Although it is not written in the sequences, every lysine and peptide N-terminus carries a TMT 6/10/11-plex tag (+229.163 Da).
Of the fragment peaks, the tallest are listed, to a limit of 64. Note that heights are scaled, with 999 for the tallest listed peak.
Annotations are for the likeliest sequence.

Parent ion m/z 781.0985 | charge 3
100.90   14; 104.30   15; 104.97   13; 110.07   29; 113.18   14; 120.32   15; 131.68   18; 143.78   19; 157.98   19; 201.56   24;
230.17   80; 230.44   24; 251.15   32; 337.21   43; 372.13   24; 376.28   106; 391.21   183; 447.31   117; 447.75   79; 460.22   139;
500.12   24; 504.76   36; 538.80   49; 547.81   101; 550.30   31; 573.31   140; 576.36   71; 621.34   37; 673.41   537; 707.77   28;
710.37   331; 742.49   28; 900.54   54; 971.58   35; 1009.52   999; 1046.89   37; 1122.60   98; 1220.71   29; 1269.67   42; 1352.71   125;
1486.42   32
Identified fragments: 1009.52 -> b7; 673.41 -> y4; 710.37 -> b4; 391.21 -> b5++; 573.31 -> b3; 460.22 -> b2; 1352.71 -> b10-H2O; 447.31 -> y2; 376.28 -> y1; 1122.60 -> b8; 230.17 -> whole tag; 447.75 -> b6++; 576.36 -> y3; 900.54 -> y6; 337.21 -> y4++; 1269.67 -> b9; 971.58 -> y7; 251.15 -> internal IH; 110.07 -> imm(H)
Peptide candidates:
* DDIHALDIFTANLPEAK 99%
Modified residues: only the fixed ones | Molecular formula: C100[13C]8H171N23[15N]2O32 | Precursor error: +0.2 ppm | Intensity explained: 84% | Bond coverage: 14 of 16 | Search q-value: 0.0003 | Neutral mass: 2340.274 Da

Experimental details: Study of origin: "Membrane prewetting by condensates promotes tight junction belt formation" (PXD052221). Source species: Canis lupus familiaris. Experimental condition: strain: MDCK-II. The proteins underwent trypsin digestion. Note that the instrument was Orbitrap Fusion Lumos.